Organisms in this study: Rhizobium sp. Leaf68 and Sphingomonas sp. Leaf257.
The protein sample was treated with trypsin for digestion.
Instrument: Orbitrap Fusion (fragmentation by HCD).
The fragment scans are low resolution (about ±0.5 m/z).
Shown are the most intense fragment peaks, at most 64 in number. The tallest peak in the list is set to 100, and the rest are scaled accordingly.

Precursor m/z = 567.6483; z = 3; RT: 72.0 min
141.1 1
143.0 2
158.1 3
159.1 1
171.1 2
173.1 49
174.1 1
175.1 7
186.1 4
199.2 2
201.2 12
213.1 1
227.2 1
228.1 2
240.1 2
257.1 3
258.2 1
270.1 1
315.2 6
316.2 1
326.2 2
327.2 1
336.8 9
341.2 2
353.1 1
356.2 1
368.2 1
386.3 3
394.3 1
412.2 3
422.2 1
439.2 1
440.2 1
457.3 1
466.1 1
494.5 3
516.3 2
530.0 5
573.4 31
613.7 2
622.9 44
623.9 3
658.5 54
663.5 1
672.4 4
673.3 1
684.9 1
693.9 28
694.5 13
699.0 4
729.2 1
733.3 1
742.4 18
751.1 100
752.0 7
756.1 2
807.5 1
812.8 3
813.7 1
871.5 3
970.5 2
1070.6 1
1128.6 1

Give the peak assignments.
y1+ +R 175.1; y5+ 672.4; y5++ 336.8; y8++ +VTD 494.5; y9++ +A 530.0; y10++ +S 573.4; y11++ +V 622.9; y12++ +A 658.5; y13++ +A 693.9; y14++ +N 751.1; b2+ +SL 201.2; b3+ +N 315.2; b4+ +A 386.3; y7-NH3+ 871.5; a2+ 173.1; y14-NH3++ or y14-H2O++ 742.4; y5+ 13C 673.3

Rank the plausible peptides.
SLNAAVSAVTDRVIER (prob. 0.99)

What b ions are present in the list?
b2, b3 and b4.

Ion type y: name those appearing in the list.
y1, y5, y8, y9, y10, y11, y12, y13 and y14.